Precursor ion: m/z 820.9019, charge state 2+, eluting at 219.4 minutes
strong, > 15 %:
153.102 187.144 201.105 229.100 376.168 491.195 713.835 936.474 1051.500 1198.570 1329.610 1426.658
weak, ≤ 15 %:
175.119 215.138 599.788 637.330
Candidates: {"TLPMFN[Deamidated]DALSFVER": 0.99}
Chemical formula: C74H113N17O23S | Calculated mass: 1639.7916 Da | Intensity explained: 94% | Bond coverage: 7 of 13 | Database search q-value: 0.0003 | From protein: Small ribosomal subunit protein uS2 (rpsB, Q88MI0) | Position in protein: 46-59 | Neutral mass: 1639.789 Da
Peak labels:
175.119  y1 +R
637.330  y5
936.474  y8 +DAL
1051.500  y9 +N[Deamidated]
1198.570  y10 +F
599.788  y10^2
1329.610  y11 +M
1426.658  y12 +P
713.835  y12^2
215.138  b2 +TL
187.144  a2
201.105  internal PM-CO
229.100  internal PM
376.168  internal PMF
491.195  internal PMFN[Deamidated]

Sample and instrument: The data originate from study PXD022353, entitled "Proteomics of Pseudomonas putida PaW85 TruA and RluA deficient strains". The sample was obtained from Pseudomonas putida KT2440. Sample details: strain: PaW85 (KT2440 isogenic); material: whole cells; genotype: wild type; medium: M9 glucose + casamino acids; time: mid-log phase. Cleavage enzyme: trypsin. What were the spectra measured on? LTQ Orbitrap XL.